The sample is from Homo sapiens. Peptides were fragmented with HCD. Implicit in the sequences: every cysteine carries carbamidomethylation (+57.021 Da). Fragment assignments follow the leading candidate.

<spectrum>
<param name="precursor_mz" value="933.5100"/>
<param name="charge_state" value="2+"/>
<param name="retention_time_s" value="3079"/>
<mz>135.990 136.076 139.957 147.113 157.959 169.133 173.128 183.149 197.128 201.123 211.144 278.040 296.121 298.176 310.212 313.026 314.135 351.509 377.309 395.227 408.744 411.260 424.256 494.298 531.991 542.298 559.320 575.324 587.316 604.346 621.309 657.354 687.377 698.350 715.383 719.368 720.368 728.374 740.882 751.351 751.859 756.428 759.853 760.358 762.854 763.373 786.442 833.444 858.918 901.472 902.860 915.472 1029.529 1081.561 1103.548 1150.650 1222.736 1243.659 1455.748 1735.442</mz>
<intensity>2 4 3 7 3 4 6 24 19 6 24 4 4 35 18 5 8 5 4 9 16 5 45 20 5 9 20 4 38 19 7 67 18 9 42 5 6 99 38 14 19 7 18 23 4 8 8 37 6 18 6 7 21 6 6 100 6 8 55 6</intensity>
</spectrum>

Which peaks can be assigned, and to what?
y1 147.11
y5 559.32
y6 687.38
y7 786.44
y8 901.47
y9 1029.53
y11 1243.66
y13 1455.75
y13 2+ 728.37
y15 2+ 833.44
b2 201.12
b3 298.18
b4 411.26
y5-NH3 542.30
y13-H2O 2+ 719.37
a2 173.13
internal PDT 314.14

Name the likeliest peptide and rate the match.
SLPLPDTIQDVQNQAVK - 90%

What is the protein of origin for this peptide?
Solute carrier family 22 member 12 (SLC22A12, Q96S37), residues 520 to 536.

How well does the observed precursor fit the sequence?
By calculation the m/z is 933.5020, which means an error of +8.6 ppm.

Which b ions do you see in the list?
b2, b3 and b4.

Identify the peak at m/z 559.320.
Peak m/z 559.320 -> y5: the last 5 residues (NQAVK), charge 1+.